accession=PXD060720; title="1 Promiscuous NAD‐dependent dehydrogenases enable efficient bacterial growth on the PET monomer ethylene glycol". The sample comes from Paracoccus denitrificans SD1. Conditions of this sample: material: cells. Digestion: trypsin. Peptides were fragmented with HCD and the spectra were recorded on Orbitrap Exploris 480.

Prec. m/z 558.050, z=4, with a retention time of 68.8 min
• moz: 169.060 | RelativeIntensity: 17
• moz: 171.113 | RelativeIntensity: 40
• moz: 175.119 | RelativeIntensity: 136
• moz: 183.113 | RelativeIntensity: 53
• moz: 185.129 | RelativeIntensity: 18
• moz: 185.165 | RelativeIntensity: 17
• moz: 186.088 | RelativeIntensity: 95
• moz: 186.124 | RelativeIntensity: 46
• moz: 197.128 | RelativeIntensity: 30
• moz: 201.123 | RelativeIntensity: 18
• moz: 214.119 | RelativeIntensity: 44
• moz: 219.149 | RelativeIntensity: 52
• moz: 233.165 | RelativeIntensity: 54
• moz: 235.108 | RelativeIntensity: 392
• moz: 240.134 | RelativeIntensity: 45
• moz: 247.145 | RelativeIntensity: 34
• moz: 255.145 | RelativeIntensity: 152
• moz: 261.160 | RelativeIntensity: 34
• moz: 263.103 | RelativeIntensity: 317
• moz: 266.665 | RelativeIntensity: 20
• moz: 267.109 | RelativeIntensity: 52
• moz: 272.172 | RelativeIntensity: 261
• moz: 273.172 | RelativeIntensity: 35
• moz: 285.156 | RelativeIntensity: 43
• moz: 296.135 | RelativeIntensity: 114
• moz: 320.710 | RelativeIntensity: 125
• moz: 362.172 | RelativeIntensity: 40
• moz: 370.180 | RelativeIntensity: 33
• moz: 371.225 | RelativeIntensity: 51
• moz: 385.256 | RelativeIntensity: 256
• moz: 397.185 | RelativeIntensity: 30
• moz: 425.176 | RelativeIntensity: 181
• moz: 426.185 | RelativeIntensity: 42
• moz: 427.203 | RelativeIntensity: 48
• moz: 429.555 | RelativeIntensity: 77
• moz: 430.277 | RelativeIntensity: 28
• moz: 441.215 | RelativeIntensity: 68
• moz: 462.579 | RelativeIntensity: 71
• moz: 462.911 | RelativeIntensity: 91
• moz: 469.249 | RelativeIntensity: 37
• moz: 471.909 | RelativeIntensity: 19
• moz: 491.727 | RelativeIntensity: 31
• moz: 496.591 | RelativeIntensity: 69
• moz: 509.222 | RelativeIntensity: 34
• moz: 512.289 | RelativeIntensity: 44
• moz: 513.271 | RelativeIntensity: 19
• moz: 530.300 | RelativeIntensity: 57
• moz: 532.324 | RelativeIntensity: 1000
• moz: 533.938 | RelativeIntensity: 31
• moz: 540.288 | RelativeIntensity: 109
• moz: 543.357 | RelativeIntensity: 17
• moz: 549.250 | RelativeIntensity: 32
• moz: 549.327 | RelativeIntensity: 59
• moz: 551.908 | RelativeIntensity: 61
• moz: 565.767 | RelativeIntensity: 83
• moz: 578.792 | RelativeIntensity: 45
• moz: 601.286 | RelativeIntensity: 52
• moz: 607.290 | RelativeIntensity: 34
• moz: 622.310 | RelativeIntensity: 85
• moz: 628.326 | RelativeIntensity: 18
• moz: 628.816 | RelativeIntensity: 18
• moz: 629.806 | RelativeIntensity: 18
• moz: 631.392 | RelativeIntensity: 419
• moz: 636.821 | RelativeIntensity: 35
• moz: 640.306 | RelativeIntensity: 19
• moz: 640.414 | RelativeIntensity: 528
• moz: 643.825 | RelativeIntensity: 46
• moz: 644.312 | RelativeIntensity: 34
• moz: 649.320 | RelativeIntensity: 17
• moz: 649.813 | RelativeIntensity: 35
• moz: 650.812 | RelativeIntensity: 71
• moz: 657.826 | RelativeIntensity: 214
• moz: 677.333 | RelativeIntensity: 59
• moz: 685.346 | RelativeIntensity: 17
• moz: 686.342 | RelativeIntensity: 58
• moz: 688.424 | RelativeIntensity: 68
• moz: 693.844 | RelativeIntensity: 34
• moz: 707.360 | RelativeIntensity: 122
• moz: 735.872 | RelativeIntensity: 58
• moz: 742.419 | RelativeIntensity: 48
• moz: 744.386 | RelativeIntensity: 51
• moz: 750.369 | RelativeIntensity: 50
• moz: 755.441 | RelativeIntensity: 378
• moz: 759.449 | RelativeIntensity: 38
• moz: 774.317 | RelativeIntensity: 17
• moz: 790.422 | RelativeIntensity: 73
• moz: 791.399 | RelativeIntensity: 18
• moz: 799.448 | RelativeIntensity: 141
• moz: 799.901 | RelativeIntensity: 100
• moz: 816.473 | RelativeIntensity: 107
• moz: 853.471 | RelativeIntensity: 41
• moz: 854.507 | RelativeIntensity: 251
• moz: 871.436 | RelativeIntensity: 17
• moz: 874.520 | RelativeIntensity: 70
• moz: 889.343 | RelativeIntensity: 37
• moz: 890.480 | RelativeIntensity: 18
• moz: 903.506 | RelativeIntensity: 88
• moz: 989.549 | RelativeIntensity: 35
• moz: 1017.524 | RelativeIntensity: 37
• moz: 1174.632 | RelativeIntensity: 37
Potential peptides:
#1 TGHEPDHDKLIAVGQVFLPR: 99%
Calculated monoisotopic mass: 2228.1702 Da
Matched intensity: 47%
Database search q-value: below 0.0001
Source protein: Glutamate synthase [NADPH] large chain (Pden_0488, A1AZA6)
Protein positions: 96-115
Measured neutral mass: 2228.171 Da
Order taken from the database: T1-H3, P5-H7
What each peak is: 171.113 is int. AV, 175.119 is y1, 185.129 is int. IA, 186.088 is int. GQ, 219.149 is int. VF-CO, 233.165 is int. FL-CO, 247.145 is int. VF, 255.145 is y2-NH3, 261.160 is int. FL, 266.665 is y4++, 267.109 is int. HE, 272.172 is y2, 285.156 is int. VGQ, 296.135 is b3, 385.256 is y3, 397.185 is a4, 425.176 is b4, 471.909 is b13+++, 509.222 is b9++, 532.324 is y4, 565.767 is b10++, 622.310 is b11++, 631.392 is y5, 657.826 is b12++, 707.360 is b13++, 735.872 is b14++, 742.419 is y6-NH3, 759.449 is y6, 774.317 is b7, 799.448 is y7-NH3, 799.901 is b15++, 816.473 is y7, 889.343 is b8
Likely interfering peptide: DFVDPILAAR [z=2] - 263.103 is b2, 362.172 is b3, 430.277 is y4, 640.414 is y6, 755.441 is y7, 854.507 is y8